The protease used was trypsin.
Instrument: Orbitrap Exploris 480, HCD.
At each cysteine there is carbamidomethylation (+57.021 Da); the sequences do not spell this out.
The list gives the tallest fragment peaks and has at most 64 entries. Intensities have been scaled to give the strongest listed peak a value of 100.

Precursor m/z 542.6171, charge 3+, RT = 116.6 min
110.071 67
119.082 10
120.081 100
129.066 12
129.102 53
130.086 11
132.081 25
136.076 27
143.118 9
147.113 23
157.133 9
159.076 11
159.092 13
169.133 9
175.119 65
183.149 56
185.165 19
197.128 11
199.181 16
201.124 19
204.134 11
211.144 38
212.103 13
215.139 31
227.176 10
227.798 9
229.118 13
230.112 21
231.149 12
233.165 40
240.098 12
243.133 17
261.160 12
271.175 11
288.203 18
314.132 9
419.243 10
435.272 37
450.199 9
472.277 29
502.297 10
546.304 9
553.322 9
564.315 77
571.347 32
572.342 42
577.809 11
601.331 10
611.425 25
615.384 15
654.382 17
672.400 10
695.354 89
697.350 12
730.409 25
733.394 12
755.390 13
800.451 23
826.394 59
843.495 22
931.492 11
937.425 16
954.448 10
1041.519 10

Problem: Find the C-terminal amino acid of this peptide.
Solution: Arginine (R).

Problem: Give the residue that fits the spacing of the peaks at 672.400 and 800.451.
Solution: It works out to 128.051, which fits glutamine (Q) (residue mass 128.059).

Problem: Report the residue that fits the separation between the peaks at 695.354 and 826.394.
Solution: Observed difference: 131.040. Matching residue: methionine (M). Residue mass: 131.040.

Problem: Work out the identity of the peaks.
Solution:
| m/z | ion |
|---|---|
| 175.12 | y1+ |
| 288.20 | y2+ |
| 435.27 | y3+ |
| 564.32 | y4+ |
| 695.35 | y5+ |
| 826.39 | y6+ |
| 954.45 | y7+ |
| 472.28 | b4+ |
| 571.35 | b5+ |
| 672.40 | b6+ |
| 800.45 | b7+ |
| 931.49 | b8+ |
| 271.18 | y2-NH3+ |
| 546.30 | y4-H2O+ |
| 937.43 | y7-NH3+ |
| 654.38 | b6-H2O+ |
| 201.12 | internal VT |
| 212.10 | internal TQ-H2O |
| 215.14 | internal EL-CO |
| 230.11 | internal TQ |
| 233.17 | internal FI-CO |
| 243.13 | internal EL |
| 261.16 | internal FI |
| 120.08 | Imm-F |

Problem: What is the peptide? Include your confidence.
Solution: KTELVTQMMEFIR [0.99]

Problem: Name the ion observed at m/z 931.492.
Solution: The signal at m/z 931.492 is annotated b8+: the first 8 residues (KTELVTQM), charge 1+.